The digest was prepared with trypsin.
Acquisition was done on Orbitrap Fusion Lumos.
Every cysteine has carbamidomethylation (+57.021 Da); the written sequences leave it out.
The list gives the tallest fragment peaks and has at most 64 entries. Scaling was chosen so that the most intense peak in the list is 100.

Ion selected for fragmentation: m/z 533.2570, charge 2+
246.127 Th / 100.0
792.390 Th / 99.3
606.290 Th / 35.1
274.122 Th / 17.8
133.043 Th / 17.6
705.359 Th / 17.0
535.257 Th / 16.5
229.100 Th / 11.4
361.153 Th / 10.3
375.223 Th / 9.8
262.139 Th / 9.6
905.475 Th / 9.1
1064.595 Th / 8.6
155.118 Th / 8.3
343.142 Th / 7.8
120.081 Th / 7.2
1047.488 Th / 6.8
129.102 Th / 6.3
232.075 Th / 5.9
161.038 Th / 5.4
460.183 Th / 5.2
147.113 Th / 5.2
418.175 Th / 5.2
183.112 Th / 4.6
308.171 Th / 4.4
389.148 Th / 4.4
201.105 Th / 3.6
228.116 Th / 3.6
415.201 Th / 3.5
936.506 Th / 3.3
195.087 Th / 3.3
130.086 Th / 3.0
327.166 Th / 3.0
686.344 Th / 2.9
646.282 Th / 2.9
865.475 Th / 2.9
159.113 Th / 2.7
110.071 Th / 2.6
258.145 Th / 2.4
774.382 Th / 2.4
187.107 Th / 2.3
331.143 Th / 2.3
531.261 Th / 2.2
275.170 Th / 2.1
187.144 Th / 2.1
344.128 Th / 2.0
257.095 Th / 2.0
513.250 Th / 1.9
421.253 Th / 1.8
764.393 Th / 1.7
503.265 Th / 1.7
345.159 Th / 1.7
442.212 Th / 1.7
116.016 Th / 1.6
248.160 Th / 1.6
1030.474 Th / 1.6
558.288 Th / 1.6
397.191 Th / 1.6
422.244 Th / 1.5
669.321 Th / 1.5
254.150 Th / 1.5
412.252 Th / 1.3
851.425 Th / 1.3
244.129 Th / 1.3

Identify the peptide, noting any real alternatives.
#1 CLSVACLDK, 0.99

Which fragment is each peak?
129.102 y1-H2O+, 130.086 y1-NH3+, 133.043 a1+, 147.113 y1+, 159.113 internal-SV-CO, 187.107 internal-SV, 232.075 internal-AC, 244.129 y2-H2O+, 246.127 a2+, 258.145 internal-SVA, 262.139 y2+, 274.122 b2+, 331.143 internal-VAC, 343.142 b3-H2O+, 345.159 internal-ACL, 361.153 b3+, 375.223 y3+, 389.148 internal-CLD, 418.175 internal-SVAC, 442.212 b4-H2O+, 460.183 internal-ACLD, 503.265 a5+, 513.250 b5-H2O+, 531.261 b5+, 535.257 y4+, 606.290 y5+, 705.359 y6+, 774.382 y7-H2O+, 792.390 y7+, 905.475 y8+